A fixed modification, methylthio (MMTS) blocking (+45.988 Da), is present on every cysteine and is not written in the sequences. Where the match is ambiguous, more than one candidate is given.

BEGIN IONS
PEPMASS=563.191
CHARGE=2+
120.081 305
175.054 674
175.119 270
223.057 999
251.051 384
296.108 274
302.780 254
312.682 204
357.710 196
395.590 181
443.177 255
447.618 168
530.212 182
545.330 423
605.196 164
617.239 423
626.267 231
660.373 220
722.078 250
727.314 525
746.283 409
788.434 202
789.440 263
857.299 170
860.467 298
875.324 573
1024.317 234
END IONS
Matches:
1. TCEESSFCK (confidence 0.99)
PTMs: only the fixed ones
Theoretical neutral mass: 1124.3647 Da
Matched intensity: 46%
Bond coverage: 7 of 8
From protein: Neutral alpha-glucosidase AB (GANAB, Q14697)
Protein positions: 40-48
Organism: Homo sapiens
Order not shown by the fragments: C8-K9
Annotation: 120.081 [imm. F] | 223.057 [a2] | 251.051 [b2] | 296.108 [y2] | 443.177 [y3] | 530.212 [y4] | 617.239 [y5] | 746.283 [y6] | 875.324 [y7] | 1024.317 [y8]

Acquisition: Species of origin: Homo sapiens. Sample details: strain: HEK293T; material: peroxisome immunoprecipitate; extract: anti-HA immunoprecipitation (PEROXO-IP); pool: Control-PEROXO and HA-PEROXO cells combined, high pH fractionated. Proteins were cut into peptides with trypsin. Acquisition instrument: Q Exactive HF-X.